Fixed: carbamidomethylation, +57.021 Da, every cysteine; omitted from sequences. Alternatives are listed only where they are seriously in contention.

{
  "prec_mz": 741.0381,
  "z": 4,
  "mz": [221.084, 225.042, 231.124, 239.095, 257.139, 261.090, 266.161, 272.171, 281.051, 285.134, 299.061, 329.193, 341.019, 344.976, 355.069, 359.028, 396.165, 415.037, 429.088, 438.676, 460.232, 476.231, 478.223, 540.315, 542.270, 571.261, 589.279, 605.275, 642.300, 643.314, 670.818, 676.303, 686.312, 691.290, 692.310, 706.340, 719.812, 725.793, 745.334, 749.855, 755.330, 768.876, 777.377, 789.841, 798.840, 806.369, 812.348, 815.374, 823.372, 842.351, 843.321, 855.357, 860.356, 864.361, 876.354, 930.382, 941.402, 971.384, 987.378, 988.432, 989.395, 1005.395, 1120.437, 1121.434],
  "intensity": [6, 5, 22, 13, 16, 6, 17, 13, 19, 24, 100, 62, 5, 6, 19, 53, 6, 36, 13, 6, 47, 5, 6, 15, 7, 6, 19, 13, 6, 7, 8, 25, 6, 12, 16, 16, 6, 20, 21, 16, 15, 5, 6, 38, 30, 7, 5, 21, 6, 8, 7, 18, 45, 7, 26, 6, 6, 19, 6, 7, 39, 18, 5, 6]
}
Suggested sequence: KHFESTGRAS(+79.97)AEGASMM(+15.99)EDS(+79.97)SEMGPR
Posterior probability: 50%
Other candidates: KHFES(+79.97)TGRASAEGASMM(+15.99)EDS(+79.97)SEMGPR 30%; KHFEST(+79.97)GRASAEGASMM(+15.99)EDS(+79.97)SEMGPR 10%
The site of the modification is ambiguous.
Assignments (first sequence): 329.193 y3+; 460.232 y4+; 860.356 y8-H3PO4+; 989.395 y9-H3PO4+; 789.841 b15-H2O++; 798.840 b15++; 676.303 y6+; 285.134 int. HF; 815.374 b16-H3PO4++; 745.334 y7-H3PO4+; 589.279 y5+; 855.357 b16-H2O++; 266.161 b2+; 257.139 int. HF-CO; 749.855 b15-H3PO4++; 706.340 b14-H3PO4++; 755.330 b14++; 272.171 y2+; 691.290 b12++; 670.818 b13-H3PO4++; 542.270 b4+; 864.361 b16++; 571.261 y5-H2O+; 261.090 int. EM; 719.812 b13++; 642.300 b12-H3PO4++

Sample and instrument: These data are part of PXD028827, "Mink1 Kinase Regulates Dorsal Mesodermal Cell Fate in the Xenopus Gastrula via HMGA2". Species sampled: Xenopus tropicalis. Sample details: material: whole embryo lysate, soluble fraction; genotype: wild type; treatment: uninjected control; time: stage 10. Acquisition instrument: LTQ Orbitrap Elite.